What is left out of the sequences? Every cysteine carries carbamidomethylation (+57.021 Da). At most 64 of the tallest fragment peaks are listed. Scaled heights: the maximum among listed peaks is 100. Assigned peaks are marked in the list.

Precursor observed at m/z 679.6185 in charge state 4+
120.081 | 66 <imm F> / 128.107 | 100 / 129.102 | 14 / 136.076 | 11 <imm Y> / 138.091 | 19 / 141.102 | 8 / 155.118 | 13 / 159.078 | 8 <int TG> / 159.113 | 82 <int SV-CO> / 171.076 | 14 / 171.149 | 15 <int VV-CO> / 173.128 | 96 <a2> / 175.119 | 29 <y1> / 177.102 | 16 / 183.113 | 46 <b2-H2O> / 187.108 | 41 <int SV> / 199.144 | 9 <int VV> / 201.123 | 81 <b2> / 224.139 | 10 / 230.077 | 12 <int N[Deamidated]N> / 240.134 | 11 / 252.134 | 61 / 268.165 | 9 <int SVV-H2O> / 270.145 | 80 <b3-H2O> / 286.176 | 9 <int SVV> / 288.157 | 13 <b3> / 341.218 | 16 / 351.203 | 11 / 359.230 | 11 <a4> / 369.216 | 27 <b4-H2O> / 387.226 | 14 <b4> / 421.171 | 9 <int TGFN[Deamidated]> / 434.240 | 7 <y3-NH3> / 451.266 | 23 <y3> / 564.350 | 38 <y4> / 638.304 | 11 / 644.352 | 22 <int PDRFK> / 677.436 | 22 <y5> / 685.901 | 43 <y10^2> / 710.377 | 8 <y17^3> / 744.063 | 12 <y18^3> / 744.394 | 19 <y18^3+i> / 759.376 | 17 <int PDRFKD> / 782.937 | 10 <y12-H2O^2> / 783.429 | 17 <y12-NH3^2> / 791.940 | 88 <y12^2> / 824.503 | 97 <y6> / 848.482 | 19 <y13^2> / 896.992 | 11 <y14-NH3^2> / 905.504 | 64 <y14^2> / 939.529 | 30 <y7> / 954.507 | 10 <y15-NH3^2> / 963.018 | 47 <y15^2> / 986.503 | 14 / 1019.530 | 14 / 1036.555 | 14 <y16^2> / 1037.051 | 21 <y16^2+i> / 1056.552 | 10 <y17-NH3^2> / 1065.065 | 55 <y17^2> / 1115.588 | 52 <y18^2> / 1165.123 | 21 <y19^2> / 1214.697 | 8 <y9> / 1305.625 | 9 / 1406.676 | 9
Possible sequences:
  VTSVVTGFN[Deamidated]NLPDRFKDFLLYLR [probable]
Chemical formula: C127H195N31O35
Calculated mass: 2714.4432 Da
Matched intensity: 81%
Cleavages seen: 18 of 22
Organism: Homo sapiens
Observed mass: 2714.445 Da
Order taken from the database: V1-T2, P12-D13, F15-K16, Y21-L22

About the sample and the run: Source organism: Homo sapiens. The peptides come from proteins digested with trypsin. Ion dissociation was performed by HCD.